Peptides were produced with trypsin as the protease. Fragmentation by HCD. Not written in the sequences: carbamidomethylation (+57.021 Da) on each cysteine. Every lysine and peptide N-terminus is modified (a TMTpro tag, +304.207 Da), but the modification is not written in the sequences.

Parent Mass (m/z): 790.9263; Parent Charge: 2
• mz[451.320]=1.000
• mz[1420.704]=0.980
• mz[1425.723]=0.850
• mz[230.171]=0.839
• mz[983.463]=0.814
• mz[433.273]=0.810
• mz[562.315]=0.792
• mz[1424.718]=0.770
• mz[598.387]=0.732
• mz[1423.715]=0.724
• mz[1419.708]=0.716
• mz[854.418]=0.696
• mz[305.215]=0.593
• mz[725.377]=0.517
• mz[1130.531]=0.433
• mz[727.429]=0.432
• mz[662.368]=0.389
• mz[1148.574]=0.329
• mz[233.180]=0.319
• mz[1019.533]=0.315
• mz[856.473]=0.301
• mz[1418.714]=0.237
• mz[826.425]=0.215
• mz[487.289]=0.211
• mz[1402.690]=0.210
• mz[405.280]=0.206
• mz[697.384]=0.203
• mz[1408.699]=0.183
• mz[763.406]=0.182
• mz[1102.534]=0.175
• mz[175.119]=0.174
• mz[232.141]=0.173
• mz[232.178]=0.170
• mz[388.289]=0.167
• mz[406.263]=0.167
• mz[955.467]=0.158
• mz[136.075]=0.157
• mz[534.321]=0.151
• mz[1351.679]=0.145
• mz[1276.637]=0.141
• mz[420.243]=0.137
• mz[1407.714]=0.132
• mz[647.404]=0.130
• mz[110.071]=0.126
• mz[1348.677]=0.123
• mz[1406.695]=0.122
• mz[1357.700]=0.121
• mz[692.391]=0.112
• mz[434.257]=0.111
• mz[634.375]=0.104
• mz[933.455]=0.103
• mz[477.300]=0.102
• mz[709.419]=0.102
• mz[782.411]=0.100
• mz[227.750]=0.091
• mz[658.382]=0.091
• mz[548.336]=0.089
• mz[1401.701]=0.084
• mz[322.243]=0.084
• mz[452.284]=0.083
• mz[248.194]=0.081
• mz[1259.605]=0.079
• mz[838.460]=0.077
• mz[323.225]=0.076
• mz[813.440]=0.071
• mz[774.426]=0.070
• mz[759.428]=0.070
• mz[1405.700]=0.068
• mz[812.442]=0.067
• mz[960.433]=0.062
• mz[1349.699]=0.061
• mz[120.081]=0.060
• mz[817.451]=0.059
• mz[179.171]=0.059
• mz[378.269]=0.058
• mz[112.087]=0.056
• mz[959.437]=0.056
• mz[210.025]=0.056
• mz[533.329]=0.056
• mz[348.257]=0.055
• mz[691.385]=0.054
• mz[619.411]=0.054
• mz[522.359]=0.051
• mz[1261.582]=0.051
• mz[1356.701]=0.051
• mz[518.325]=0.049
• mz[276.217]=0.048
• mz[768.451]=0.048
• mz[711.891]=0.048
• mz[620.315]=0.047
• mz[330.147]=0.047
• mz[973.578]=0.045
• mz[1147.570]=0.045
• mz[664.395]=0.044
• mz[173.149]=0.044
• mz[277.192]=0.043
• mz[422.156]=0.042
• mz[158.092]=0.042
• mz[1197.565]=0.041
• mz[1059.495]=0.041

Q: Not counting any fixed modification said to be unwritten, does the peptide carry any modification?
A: No modifications to list.

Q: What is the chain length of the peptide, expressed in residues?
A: Its length is 7 residues.

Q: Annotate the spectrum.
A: y1 451.320 | y2 598.387 | y3 727.429 | y4 856.473 | y5 1019.533 | y6 1148.574 | b1 433.273 | b2 562.315 | b3 725.377 | b4 854.418 | b5 983.463 | b6 1130.531 | y3-H2O 709.419 | y4-H2O 838.460 | a1 405.280 | a2 534.321 | a3 697.384 | a4 826.425 | a5 955.467 | a6 1102.534 | parent-NH3²⁺ 782.411 | int. EYE 422.156 | Imm-F 120.081 | Imm-Y 136.075 | cleaved tag 305.215

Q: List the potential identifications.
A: QEYEEFK
Chance of being right: 99%